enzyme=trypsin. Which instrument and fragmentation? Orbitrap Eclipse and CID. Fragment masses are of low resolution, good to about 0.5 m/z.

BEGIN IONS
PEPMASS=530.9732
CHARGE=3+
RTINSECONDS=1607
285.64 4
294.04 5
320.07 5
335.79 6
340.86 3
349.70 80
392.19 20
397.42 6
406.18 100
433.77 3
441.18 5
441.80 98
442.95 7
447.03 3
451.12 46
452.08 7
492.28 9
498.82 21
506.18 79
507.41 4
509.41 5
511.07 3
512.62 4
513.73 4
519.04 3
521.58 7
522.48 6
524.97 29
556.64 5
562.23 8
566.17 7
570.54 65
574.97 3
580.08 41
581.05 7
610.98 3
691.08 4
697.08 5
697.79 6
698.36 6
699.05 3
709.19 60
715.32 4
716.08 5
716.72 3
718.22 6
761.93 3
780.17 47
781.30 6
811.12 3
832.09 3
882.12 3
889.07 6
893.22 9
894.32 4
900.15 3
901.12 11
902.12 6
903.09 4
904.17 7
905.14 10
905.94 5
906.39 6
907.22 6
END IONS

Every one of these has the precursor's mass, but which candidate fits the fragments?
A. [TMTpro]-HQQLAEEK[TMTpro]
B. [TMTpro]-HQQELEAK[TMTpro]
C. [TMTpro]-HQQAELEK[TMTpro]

A. Matching b and y ions: 17 for A, 11 for B and 12 for C.

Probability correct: 99%
Assignments:
ion	m/z
y1	451.12
y2	580.08
y3	709.19
y4	780.17
y5	893.22
b3++	349.70
b4	811.12
b4++	406.18
b5++	441.80
b6++	506.18
b7++	570.54
precursor-H2O+++	524.97
y1 isotope	452.08
y2 isotope	581.05
y4 isotope	781.30
y5 isotope	894.32